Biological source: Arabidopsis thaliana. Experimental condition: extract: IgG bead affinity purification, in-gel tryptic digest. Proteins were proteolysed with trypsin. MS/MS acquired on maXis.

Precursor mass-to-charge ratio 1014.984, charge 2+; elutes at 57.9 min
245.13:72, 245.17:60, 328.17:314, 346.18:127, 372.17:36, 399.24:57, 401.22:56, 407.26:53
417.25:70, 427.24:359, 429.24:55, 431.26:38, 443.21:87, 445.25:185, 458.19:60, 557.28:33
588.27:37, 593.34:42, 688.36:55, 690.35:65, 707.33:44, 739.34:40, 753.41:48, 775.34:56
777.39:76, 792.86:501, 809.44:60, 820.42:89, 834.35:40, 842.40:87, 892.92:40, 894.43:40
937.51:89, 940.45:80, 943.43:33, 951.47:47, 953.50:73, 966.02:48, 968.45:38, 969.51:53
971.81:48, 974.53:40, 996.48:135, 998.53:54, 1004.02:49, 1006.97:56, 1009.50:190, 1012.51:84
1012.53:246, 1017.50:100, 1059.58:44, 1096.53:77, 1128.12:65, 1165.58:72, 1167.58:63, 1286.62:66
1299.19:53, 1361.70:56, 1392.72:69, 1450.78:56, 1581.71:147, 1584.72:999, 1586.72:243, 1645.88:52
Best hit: LMTVPSDSTTGSSGN(deam)WLFK - 0.80
Measured neutral mass: 2027.953 Da
Peak identities:
245.13:72 b2, 245.17:60 none, 328.17:314 b3-H2O, 346.18:127 b3, 372.17:36 none, 399.24:57 none, 401.22:56 none, 407.26:53 y3
417.25:70 a4, 427.24:359 b4-H2O, 429.24:55 none, 431.26:38 none, 443.21:87 none, 445.25:185 b4, 458.19:60 none, 557.28:33 none
588.27:37 none, 593.34:42 y4, 688.36:55 none, 690.35:65 none, 707.33:44 none, 739.34:40 none, 753.41:48 none, 775.34:56 none
777.39:76 none, 792.86:501 y15^2, 809.44:60 none, 820.42:89 none, 834.35:40 none, 842.40:87 y16^2, 892.92:40 y17^2, 894.43:40 none
937.51:89 none, 940.45:80 none, 943.43:33 none, 951.47:47 none, 953.50:73 none, 966.02:48 none, 968.45:38 none, 969.51:53 none
971.81:48 none, 974.53:40 none, 996.48:135 y9, 998.53:54 none, 1004.02:49 none, 1006.97:56 none, 1009.50:190 none, 1012.51:84 none
1012.53:246 none, 1017.50:100 none, 1059.58:44 none, 1096.53:77 none, 1128.12:65 none, 1165.58:72 none, 1167.58:63 none, 1286.62:66 none
1299.19:53 none, 1361.70:56 none, 1392.72:69 none, 1450.78:56 none, 1581.71:147 none, 1584.72:999 y15, 1586.72:243 none, 1645.88:52 none